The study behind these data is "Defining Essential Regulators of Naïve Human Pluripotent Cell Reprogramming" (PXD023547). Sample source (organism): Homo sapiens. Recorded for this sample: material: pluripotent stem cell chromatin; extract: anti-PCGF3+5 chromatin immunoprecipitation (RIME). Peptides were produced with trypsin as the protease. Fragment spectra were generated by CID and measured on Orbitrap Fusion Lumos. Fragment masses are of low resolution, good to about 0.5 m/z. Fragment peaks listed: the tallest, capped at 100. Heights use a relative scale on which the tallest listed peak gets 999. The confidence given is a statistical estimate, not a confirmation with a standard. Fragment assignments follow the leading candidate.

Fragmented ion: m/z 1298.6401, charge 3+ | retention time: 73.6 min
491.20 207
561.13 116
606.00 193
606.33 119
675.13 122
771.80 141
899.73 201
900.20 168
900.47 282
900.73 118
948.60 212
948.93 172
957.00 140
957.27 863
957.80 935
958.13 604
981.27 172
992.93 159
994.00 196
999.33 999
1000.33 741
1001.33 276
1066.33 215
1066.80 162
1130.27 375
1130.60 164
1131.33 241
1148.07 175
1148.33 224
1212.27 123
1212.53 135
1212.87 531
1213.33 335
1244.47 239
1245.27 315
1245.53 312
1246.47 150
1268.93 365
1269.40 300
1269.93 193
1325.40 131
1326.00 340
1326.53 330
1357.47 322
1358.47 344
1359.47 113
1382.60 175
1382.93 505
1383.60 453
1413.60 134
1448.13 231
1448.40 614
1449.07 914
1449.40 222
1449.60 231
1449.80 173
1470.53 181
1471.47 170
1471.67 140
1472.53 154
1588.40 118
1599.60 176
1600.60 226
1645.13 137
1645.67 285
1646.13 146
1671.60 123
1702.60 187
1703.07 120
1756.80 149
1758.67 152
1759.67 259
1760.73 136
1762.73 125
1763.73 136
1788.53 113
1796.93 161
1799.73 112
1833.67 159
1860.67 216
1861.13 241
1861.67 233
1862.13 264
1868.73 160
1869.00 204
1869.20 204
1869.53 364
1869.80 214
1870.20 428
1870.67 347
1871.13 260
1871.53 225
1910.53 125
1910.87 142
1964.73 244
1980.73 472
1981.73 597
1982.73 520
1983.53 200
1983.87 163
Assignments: 561.13 -> y4, 675.13 -> y5, 999.33 -> y8, 1130.27 -> y9, 1244.47 -> y10, 1357.47 -> y11, 1470.53 -> y12, 1599.60 -> y13, 1762.73 -> y14, 1980.73 -> y16, 1645.13 -> y24++, 1702.60 -> y25++, 1759.67 -> y26++, 491.20 -> b2, 606.00 -> b3, 981.27 -> b6, 1413.60 -> b7, 771.80 -> b8++, 1671.60 -> b9, 1799.73 -> b10, 900.47 -> b10++, 957.80 -> b11++, 992.93 -> b12++, 1066.33 -> b13++, 1148.33 -> b14++, 1212.87 -> b15++, 1268.93 -> b16++, 1326.00 -> b17++, 1382.93 -> b18++, 1448.40 -> b19++, 1860.67 -> b26++, 1000.33 -> y8 isotope, 1358.47 -> y11 isotope, 1471.47 -> y12 isotope, 1763.73 -> y14 isotope, 1981.73 -> y16 isotope
Peptide: (tmtpro)-ADN(deam)NFNK(tmtpro)EQ(deam)QNAFYEILNMPNLNEEQR
Conf.: 0.20
Other candidates: (tmtpro)-ADN(deam)NFNK(tmtpro)EQQN(deam)AFYEILNMPNLNEEQR [0.15]; (tmtpro)-ADN(deam)NFNK(tmtpro)EQQ(deam)NAFYEILNMPNLNEEQR [0.15]; (tmtpro)-ADNNFN(deam)K(tmtpro)EQ(deam)QNAFYEILNMPNLNEEQR [0.10]; none of these [0.40]
Same sequence; the site is what is uncertain.
Precursor neutral mass: 3892.898 Da